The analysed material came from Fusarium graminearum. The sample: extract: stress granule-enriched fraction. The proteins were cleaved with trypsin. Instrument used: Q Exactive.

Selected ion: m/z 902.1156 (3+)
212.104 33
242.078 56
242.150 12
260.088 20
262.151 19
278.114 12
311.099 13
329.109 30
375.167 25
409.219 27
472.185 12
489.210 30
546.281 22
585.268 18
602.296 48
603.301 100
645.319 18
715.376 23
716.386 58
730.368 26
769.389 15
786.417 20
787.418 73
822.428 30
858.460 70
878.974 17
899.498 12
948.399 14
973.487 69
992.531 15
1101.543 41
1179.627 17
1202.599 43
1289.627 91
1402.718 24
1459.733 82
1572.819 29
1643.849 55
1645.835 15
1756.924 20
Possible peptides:
- DGSSPNYNLIALGLSTQDAALGHFSR - secure, 99%
Formula: C117H182N34O40; Precursor error: -0.1 ppm; Share of listed intensity explained: 92%; Backbone bonds with an ion: 19 of 25; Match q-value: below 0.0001; Protein's organism: Gibberella zeae; Neutral mass: 2703.325 Da
Peak annotations: 262.15 (y2+), 409.22 (y3+), 546.28 (y4+), 603.30 (y5+), 716.39 (y6+), 787.42 (y7+), 858.46 (y8+), 973.49 (y9+), 1101.54 (y10+), 1202.60 (y11+), 1289.63 (y12+), 645.32 (y12++), 1402.72 (y13+), 1459.73 (y14+), 730.37 (y14++), 1572.82 (y15+), 1643.85 (y16+), 822.43 (y16++), 1756.92 (y17+), 878.97 (y17++), 992.53 (y19++), 1179.63 (y22++), 260.09 (b3+), 948.40 (b9+), 242.08 (b3-H2O+), 329.11 (b4-H2O+), 212.10 (internal PN), 242.15 (internal ALG), 278.11 (internal NY), 375.17 (internal PNY), 489.21 (internal PNYN), 602.30 (internal PNYNL), 715.38 (internal PNYNLI)